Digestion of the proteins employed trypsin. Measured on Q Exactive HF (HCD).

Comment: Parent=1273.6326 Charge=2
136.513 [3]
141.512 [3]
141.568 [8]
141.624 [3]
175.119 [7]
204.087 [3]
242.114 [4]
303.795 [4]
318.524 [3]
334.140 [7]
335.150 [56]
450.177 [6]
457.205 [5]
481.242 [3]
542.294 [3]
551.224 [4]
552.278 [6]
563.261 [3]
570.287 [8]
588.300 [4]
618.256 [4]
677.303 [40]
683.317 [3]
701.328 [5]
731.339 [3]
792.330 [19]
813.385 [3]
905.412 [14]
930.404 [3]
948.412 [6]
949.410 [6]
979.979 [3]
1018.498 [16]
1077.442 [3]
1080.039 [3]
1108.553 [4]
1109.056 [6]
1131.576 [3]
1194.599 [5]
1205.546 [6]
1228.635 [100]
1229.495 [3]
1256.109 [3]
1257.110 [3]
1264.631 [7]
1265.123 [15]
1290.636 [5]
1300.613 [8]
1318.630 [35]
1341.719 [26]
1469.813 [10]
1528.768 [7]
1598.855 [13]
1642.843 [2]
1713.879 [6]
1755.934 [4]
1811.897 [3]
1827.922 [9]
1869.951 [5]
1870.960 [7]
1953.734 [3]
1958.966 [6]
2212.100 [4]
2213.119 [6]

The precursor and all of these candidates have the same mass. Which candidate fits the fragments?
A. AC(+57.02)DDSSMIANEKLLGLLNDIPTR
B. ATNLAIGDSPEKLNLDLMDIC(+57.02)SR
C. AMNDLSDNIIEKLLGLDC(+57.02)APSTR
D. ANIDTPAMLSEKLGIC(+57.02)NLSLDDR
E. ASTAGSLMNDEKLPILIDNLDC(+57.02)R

E, peptide ASTAGSLMNDEKLPILIDNLDC(+57.02)R. Tally of matched b and y ions: 1 for A, 1 for B, 1 for C, 1 for D and 28 for E.

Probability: 99%
Peak labels: 175.119 y1; 335.150 y2; 450.177 y3; 563.261 y4; 677.303 y5; 792.330 y6; 905.412 y7; 1018.498 y8; 1131.576 y9; 1228.635 y10; 1341.719 y11; 1469.813 y12; 1598.855 y13; 1713.879 y14; 1827.922 y15; 1958.966 y16; 979.979 y16++; 1080.039 y18++; 1108.553 y19++; 1194.599 y21++; 588.300 b7; 948.412 b10; 1077.442 b11; 1205.546 b12; 1318.630 b13; 1528.768 b15; 1869.951 b18; 2212.100 b21; 242.114 b3-H2O; 457.205 b6-H2O; 570.287 b7-H2O; 701.328 b8-H2O; 930.404 b10-H2O; 1300.613 b13-H2O; 1290.636 a13; 1264.631 precursor-H2O++; 1265.123 precursor-NH3++; 949.410 b10 isotope; 1109.056 y19++ isotope; 1870.960 b18 isotope; 2213.119 b21 isotope